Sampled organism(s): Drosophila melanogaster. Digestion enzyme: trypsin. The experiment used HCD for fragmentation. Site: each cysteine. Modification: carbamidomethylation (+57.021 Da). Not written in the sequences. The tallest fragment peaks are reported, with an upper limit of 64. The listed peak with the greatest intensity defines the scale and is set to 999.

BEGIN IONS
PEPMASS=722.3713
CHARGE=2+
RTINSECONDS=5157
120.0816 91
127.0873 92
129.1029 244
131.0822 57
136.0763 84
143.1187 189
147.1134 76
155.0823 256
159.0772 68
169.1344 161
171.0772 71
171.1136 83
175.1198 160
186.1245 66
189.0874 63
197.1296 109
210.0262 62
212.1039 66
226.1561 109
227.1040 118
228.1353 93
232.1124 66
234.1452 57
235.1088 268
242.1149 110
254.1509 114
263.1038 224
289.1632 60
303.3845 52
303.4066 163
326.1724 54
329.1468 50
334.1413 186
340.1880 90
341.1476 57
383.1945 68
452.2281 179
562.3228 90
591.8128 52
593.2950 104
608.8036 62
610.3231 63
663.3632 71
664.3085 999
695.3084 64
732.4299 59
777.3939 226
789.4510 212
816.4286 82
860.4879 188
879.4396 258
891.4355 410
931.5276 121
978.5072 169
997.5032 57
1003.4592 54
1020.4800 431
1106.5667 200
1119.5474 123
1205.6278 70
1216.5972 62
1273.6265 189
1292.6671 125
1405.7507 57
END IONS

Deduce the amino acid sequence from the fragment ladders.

Precursor m/z 722.3713, charge 2+, neutral mass 1442.728 Da.

y series read C-terminus first; origin at water plus a proton (19.018):
y1 175.1198: +156.1020 = R
y2 289.1632: +114.0434 = N
y3 452.2281: +163.0649 = Y
y5 664.3085: +212.0804 = a gap consistent with D + P
y6 777.3939: +113.0854 = L/I
y7 891.4355: +114.0416 = N
y8 1020.4800: +129.0445 = E
y9 1119.5474: +99.0674 = V
y10 1216.5972: +97.0498 = P
y11 1273.6265: +57.0293 = G
How far from the last y ion to MH+? 170.11 = a gap consistent with A + V, or G + L/I

b series (read from the N-terminus; start 1.007, a proton):
b2 171.1136: +170.1063 = a gap consistent with A + V, or G + L/I
b3 228.1353: +57.0217 = G

That gives (170.1063 Da)GPVENL(212.0804 Da)YNR; these steps do not settle the rest. I and L are not distinguished.

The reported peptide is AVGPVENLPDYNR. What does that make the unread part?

AV accounts for the 170.1063 gap (calc. 170.106).
PD accounts for the 212.0804 gap (calc. 212.080).
The peptide's calculated mass is 1442.715 Da.

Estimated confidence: 99%
Peak assignments: {"136.08": "Imm-Y", "143.12": "a2", "171.11": "b2", "175.12": "y1", "228.14": "b3", "254.15": "internal VGP", "289.16": "y2", "326.17": "internal PVE", "383.19": "internal GPVE", "452.23": "y3", "608.80": "y10++", "664.31": "y5", "777.39": "y6", "891.44": "y7", "1003.46": "y8-NH3", "1020.48": "y8", "1119.55": "y9", "1216.60": "y10", "1273.63": "y11"}